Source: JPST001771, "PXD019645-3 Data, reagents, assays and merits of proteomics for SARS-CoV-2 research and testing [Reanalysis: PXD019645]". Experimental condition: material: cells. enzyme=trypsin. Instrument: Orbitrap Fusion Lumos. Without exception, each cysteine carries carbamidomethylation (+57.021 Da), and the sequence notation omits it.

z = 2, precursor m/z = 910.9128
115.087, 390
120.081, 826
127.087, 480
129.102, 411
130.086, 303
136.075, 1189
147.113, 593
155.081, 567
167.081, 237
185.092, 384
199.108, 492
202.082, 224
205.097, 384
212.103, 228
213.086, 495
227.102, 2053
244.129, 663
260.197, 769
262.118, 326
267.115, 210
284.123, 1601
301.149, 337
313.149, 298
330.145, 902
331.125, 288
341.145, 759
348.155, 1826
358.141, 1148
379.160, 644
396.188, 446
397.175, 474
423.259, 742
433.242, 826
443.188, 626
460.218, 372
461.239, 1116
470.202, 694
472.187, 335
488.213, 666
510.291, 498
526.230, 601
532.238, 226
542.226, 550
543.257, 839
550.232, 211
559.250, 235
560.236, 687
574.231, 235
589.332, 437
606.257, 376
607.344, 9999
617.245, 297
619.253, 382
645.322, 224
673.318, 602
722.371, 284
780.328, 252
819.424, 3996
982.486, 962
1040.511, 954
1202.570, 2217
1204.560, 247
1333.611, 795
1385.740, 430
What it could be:
1. FGGPEMYGYPDPSYLK [0.99]
Modified residues: none
Elemental formula: C86H117N17O25S
Calculated monoisotopic mass: 1819.8127 Da
Mass error: -0.9 ppm
Matched intensity: 78%
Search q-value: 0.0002
Precursor neutral mass: 1819.811 Da
Labelled peaks:
607.344,y5
819.424,y7
1202.570,y10
227.102,PE internal
348.155,PSY internal
284.123,GPE internal
136.075,imm. Y
358.141,PEM internal
461.239,PSYL internal
982.486,y8
330.145,PSY-18 internal
120.081,imm. F
1333.611,y11
260.197,y2
341.145,GGPE internal
423.259,y3
470.202,b5-18
560.236,PDPSY internal
488.213,b5
673.318,PDPSYL internal
147.113,y1
155.081,GP internal
510.291,y4
213.086,PD internal
199.108,PE-28 internal
127.087,GP-28 internal
589.332,y5-18
129.102,y1-18
185.092,PS internal
205.097,b2
619.253,b6
460.218,a5
262.118,b3
130.086,y1-17
722.371,y6
167.081,PS-18 internal
212.103,GGP internal